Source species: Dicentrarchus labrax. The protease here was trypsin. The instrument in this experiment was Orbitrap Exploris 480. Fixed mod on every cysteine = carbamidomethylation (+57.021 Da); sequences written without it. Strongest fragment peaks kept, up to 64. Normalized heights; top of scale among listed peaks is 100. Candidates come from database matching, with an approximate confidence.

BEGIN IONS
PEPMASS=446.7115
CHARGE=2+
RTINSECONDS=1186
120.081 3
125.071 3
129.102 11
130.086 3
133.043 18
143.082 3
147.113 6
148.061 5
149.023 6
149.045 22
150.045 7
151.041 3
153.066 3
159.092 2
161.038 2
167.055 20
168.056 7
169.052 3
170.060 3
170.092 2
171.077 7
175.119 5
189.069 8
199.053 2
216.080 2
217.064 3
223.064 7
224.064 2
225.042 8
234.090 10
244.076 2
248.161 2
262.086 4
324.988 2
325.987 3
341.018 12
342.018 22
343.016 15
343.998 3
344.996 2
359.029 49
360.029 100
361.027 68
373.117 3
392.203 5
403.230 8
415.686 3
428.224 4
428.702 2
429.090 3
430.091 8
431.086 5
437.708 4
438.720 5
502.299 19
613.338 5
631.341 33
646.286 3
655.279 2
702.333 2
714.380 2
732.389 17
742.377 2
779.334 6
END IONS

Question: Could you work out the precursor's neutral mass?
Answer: 891.408 Da, which is the difference m/z − 1.00728 multiplied by 2.

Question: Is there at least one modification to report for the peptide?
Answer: Nope.

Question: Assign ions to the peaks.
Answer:
- 133.043: a1
- 148.061: y1
- 234.090: a2
- 244.076: b2-H2O
- 262.086: b2
- 373.117: b3-H2O
- 403.230: y3
- 437.708: parent-H2O++
- 502.299: y4
- 631.341: y5
- 714.380: y6-H2O
- 732.389: y6

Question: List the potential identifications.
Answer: CTEVRVE
Estimated confidence: 99%
Lower-ranked matches: none close

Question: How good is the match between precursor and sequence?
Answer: Computed m/z 446.7133, giving -4.0 ppm error.

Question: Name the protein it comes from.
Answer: Macrophage stimulating 1 (mst1, A0A8P4K5J9), residues 324 to 330.

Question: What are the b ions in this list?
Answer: b2.